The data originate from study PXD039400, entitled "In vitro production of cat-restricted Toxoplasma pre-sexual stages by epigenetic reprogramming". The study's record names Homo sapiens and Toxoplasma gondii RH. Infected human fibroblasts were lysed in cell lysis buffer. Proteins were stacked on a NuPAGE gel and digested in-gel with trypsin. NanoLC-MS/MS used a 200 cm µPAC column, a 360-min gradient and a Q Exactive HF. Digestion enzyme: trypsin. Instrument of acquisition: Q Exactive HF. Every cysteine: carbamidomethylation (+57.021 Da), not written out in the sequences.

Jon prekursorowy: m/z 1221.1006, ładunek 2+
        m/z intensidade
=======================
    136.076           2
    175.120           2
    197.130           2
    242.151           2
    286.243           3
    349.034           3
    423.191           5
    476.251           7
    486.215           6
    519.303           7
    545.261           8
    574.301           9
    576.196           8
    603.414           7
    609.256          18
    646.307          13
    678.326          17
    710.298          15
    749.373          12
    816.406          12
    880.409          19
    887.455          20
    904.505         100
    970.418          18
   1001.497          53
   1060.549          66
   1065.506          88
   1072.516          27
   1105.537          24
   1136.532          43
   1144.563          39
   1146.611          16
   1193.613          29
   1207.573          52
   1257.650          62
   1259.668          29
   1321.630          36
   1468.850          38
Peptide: AGLYAAMACVLLAAGGAGLTGEM[Oxidation]EK
How sure: fairly confident
Molecular formula: C104H173N27O34S3 | Matched intensity: 40% | Cleavages seen: 11 of 24 | Order taken from the database: A1-L3, Y4-A5, A6-M7, C9-L12, G15-A17, G18-L19, G21-E22, M23-K25
Fragment annotation: 1065.506 y11, 1001.497 y11-CH4SO, 1207.573 y13, 1136.532 y12, 880.409 y8, 609.256 y5, 678.326 b7, 710.298 y6, 646.307 y6-CH4SO, 816.406 y8-CH4SO, 749.373 b8, 545.261 y5-CH4SO, 476.251 b5, 423.191 y3, 242.151 b3, 136.076 imm Y